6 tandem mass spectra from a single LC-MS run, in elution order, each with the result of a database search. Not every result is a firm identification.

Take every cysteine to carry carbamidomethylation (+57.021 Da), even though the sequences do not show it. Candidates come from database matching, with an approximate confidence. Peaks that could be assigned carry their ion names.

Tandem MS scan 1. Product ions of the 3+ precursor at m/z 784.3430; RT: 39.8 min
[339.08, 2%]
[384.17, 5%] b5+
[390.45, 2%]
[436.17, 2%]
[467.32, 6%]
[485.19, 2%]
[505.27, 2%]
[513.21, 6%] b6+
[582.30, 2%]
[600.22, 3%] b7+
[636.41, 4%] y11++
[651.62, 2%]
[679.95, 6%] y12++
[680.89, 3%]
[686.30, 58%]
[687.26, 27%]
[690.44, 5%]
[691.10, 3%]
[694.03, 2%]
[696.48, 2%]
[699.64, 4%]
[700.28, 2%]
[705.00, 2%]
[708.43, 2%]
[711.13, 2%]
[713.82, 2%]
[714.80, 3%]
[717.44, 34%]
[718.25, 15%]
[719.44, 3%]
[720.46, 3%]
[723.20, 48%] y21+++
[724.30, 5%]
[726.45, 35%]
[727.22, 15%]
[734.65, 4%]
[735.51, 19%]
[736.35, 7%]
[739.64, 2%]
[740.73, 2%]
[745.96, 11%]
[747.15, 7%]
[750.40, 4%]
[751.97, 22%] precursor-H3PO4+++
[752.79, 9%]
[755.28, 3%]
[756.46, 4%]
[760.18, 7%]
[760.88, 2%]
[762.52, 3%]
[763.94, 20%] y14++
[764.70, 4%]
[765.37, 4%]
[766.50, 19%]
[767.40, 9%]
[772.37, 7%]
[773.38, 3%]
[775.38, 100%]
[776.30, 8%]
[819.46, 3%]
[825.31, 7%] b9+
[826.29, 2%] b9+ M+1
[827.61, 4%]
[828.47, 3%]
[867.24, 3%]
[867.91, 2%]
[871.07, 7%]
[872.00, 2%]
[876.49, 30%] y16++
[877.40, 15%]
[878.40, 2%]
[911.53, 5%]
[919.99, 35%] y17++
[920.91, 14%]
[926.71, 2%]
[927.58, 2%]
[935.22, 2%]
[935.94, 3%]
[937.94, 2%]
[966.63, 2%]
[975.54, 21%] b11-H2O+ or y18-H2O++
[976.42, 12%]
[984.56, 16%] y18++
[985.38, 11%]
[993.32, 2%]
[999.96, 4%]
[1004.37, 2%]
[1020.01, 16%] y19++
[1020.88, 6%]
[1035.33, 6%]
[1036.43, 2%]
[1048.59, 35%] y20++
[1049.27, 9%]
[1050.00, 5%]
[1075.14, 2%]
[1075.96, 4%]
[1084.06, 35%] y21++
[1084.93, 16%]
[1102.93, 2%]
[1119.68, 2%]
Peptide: LAAGAESPQPASGNS[Phospho]PSEDDRSK (prob. 0.75); else LAAGAESPQPAS[Phospho]GNSPSEDDRSK (prob. 0.20)
Same sequence; the site is what is uncertain.
Observed mass: 2350.007 Da

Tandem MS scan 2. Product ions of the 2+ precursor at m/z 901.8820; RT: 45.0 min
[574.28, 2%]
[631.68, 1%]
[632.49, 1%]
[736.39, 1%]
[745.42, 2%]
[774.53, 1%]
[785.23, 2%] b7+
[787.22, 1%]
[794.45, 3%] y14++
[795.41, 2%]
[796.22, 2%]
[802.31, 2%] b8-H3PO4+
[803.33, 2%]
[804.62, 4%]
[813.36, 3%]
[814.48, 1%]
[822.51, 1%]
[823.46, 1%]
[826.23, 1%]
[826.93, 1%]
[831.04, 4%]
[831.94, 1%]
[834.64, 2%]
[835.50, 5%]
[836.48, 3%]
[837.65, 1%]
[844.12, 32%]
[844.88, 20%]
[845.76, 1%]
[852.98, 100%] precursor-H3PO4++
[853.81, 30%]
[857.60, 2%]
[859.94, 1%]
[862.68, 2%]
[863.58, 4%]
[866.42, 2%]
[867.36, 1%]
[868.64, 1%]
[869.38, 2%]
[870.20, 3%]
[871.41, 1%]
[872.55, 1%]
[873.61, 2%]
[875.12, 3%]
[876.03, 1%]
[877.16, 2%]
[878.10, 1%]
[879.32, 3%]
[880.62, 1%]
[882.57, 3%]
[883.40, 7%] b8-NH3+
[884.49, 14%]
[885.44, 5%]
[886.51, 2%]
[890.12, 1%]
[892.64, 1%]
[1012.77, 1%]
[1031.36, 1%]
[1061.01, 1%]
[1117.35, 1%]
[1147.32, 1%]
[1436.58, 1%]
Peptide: NTS[Phospho]ASDEDERLSVGSR (prob. 0.50); else NTSAS[Phospho]DEDERLSVGSR (prob. 0.50)
Same sequence; the site is what is uncertain.
Observed mass: 1801.749 Da

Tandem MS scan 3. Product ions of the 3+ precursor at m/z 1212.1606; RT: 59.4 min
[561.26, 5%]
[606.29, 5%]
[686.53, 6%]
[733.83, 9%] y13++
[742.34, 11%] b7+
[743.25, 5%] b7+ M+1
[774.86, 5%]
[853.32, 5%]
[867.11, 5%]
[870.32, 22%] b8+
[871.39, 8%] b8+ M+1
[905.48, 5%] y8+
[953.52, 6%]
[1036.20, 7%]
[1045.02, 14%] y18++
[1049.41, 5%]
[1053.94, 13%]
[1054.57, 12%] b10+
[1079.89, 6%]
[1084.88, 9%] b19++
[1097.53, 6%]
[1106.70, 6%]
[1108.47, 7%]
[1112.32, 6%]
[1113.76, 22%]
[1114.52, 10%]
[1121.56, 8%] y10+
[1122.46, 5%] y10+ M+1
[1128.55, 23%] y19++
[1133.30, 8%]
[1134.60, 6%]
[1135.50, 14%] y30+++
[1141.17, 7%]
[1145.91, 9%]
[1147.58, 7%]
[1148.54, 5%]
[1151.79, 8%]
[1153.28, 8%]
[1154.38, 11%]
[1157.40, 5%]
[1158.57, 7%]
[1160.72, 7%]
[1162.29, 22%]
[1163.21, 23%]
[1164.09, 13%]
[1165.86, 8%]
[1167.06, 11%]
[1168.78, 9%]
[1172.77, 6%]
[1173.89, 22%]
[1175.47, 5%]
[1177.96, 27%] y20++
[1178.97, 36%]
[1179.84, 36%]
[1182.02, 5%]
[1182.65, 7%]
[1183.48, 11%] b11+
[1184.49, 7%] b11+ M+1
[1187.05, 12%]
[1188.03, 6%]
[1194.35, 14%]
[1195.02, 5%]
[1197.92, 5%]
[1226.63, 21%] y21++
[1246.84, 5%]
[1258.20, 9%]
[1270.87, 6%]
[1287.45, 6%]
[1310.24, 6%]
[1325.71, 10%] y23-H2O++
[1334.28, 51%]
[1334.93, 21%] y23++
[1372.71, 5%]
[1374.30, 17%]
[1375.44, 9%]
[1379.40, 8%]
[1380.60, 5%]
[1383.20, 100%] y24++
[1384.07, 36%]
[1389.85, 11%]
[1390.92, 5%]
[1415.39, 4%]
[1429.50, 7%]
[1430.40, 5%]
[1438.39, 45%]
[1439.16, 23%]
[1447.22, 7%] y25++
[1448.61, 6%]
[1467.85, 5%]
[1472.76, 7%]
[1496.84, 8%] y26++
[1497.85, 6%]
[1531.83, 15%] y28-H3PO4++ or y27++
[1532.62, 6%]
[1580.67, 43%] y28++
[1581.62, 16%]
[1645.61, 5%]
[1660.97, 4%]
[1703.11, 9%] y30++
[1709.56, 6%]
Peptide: VMDEPAVQPSEPVS[Phospho]PSCDYDTETDEAKEDDAK (prob. 0.55); else VMDEPAVQPSEPVSPSCDY[Phospho]DTETDEAKEDDAK (prob. 0.35)
Same sequence; the site is what is uncertain.
Observed mass: 3633.460 Da

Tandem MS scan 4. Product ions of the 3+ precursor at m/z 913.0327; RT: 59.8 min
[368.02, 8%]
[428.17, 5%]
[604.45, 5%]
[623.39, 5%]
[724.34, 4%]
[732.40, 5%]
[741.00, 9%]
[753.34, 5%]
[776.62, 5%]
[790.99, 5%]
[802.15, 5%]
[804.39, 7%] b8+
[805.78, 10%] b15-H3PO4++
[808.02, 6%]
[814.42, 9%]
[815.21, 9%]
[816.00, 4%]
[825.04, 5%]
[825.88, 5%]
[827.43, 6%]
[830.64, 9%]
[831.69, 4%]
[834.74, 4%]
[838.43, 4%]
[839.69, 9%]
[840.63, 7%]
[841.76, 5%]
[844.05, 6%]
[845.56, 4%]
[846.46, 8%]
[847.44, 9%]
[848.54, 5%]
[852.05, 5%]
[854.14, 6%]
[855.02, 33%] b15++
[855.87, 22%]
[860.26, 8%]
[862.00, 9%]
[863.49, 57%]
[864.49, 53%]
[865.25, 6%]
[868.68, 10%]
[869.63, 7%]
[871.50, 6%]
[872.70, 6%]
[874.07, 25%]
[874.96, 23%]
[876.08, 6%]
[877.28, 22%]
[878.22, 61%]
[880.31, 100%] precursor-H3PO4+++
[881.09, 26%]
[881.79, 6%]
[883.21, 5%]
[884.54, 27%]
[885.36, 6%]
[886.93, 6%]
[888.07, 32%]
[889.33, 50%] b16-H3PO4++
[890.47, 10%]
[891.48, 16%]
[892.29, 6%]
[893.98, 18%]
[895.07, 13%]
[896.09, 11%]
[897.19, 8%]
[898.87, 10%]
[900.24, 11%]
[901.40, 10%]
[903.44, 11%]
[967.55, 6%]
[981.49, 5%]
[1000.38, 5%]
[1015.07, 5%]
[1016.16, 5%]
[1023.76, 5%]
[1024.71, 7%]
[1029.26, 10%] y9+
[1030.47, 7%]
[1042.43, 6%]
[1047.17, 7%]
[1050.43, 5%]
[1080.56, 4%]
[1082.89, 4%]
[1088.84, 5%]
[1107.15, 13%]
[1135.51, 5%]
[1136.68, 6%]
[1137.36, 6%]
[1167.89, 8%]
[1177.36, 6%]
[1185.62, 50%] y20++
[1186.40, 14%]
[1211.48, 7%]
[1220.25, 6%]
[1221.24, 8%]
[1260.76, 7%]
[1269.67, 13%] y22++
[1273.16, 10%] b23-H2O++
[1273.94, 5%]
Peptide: AQPAPPELNSES[Phospho]EDYS[Phospho]PSSSETVR (prob. 0.50); else AQPAPPELNS[Phospho]ESEDYS[Phospho]PSSSETVR (prob. 0.25)
Same sequence; the site is what is uncertain.
Observed mass: 2736.076 Da

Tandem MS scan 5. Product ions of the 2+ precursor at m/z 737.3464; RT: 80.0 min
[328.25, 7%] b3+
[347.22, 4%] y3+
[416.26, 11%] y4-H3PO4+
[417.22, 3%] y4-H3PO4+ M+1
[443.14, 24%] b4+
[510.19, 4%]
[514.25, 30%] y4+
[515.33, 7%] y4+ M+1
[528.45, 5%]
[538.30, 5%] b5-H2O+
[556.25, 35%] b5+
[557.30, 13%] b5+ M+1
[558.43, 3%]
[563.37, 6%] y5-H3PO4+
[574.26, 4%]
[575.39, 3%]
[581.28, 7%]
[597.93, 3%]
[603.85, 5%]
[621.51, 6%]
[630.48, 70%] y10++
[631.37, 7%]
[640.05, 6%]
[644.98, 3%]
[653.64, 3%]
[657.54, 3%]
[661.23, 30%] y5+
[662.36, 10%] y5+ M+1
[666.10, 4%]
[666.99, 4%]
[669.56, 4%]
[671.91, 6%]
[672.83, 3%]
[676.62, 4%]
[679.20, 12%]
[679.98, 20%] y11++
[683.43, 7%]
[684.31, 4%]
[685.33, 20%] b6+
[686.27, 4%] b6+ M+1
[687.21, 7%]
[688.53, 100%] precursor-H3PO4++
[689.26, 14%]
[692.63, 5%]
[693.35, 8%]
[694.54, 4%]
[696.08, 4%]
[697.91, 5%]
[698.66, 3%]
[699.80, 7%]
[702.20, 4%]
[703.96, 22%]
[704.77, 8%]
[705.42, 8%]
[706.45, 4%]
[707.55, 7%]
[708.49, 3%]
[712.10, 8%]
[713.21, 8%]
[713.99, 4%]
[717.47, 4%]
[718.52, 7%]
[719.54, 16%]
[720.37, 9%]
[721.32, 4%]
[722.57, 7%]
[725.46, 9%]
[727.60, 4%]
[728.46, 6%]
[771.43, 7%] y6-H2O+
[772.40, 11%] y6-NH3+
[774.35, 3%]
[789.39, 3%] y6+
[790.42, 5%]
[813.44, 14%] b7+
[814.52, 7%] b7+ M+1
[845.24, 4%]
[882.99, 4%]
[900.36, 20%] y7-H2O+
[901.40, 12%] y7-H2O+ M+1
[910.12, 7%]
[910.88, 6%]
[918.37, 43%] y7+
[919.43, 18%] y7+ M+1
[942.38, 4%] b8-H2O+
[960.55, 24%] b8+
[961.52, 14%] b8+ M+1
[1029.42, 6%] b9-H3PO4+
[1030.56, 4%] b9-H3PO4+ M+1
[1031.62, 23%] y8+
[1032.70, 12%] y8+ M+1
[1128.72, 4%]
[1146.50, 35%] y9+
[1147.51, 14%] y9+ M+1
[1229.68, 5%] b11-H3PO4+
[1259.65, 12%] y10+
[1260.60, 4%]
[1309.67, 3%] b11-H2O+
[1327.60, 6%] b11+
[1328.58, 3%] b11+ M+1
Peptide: DVLDIEQFS[Phospho]TVK (prob. 0.90); else DVLDIEQFST[Phospho]VK (prob. 0.10)
Same sequence; the site is what is uncertain.
Observed mass: 1472.678 Da

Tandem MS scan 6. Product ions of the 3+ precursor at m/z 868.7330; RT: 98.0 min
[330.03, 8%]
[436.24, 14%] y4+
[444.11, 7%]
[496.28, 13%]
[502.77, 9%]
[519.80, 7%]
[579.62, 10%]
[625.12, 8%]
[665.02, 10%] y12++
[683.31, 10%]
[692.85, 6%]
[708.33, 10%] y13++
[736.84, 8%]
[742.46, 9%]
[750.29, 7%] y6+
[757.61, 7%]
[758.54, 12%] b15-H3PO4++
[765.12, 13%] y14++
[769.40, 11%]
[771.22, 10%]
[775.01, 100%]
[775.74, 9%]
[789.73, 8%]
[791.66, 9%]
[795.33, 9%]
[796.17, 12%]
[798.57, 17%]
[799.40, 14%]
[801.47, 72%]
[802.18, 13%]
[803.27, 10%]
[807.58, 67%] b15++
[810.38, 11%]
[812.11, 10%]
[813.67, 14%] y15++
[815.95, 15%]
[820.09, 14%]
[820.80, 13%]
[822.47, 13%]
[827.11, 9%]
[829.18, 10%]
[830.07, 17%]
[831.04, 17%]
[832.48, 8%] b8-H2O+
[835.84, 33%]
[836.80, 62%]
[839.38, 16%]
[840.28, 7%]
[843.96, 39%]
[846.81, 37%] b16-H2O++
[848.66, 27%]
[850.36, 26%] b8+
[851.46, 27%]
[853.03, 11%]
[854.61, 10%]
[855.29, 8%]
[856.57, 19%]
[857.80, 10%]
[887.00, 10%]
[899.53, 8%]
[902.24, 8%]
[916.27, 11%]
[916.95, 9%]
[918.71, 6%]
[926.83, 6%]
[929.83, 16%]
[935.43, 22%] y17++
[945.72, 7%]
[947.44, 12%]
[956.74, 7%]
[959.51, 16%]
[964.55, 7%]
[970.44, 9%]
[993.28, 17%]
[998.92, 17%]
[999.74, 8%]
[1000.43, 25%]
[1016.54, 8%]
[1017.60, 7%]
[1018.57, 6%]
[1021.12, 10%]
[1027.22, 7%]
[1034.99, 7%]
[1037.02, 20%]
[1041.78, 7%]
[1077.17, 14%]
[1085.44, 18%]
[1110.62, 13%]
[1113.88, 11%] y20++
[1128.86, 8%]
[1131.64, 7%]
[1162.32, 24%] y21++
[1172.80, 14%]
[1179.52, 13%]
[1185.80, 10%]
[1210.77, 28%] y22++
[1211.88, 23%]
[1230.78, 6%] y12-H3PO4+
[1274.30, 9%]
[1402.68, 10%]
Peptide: [Acetyl]-AAPPDLQDEPLSLGS[Phospho]PGSQWFGGR (prob. 0.75); else [Acetyl]-AAPPDLQDEPLS[Phospho]LGSPGSQWFGGR (prob. 0.15)
Same sequence; the site is what is uncertain.
Observed mass: 2603.177 Da

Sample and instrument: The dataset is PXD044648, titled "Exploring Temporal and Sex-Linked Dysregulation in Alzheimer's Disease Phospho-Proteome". The analysed material came from Mus musculus. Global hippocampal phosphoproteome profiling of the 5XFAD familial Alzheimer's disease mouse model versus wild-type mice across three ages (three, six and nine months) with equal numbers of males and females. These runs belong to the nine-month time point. Hippocampus lysed in 2% SDS with protease/phosphatase inhibitors, FASP digestion with LysC/trypsin, C18 desalting, TiO2 phosphopeptide enrichment; 300 ng injected, randomized; NanoAcquity UPLC with Orbitrap Elite LC-MS/MS. The sample: material: hippocampus; time: 9 months of age; extract: TiO2-enriched phosphopeptides. Digest: trypsin. The peptide ions were fragmented by CID; the mass spectrometer was LTQ Orbitrap Elite. Fragments were measured at unit resolution, so match them within 0.5 m/z.